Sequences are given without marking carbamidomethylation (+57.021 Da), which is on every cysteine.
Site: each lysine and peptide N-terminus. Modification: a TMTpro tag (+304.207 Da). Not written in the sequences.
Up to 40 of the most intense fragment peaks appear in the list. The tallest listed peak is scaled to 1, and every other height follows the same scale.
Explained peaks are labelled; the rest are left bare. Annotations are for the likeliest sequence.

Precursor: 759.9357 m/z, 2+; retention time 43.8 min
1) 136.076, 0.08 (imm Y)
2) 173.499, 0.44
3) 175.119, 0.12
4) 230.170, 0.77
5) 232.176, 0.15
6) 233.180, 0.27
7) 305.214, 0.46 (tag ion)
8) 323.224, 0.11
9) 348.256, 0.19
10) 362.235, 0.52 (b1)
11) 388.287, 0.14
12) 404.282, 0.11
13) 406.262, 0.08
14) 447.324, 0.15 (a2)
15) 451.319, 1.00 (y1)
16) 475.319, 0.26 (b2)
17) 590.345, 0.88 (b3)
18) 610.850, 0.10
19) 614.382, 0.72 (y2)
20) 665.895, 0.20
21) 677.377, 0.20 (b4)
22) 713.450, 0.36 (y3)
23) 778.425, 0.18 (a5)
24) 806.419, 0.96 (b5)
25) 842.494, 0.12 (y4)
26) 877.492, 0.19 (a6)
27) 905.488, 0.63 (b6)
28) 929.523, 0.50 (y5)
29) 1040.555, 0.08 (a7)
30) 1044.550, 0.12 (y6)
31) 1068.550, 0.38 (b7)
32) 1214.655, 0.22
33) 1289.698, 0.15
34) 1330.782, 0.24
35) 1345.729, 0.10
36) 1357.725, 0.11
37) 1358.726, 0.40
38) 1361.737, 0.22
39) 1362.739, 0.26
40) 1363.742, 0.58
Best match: GIDSEVYK
Posterior probability: 0.99
Formula: C56[13C]14H113N11[15N]4O21
Calculated mass: 1517.8587 Da
Cleavages seen: 7 of 7
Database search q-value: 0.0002
From protein: Potassium/sodium hyperpolarization-activated cyclic nucleotide-gated channel 2 (Hcn2, Q9JKA9)
Residues: 284-291
Organism: Rattus norvegicus

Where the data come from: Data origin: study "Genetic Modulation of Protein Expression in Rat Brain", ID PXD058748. Organism: Rattus norvegicus. Conditions of this sample: material: whole brain. Proteins were digested with trypsin. How were the spectra acquired? On Orbitrap Fusion, using HCD.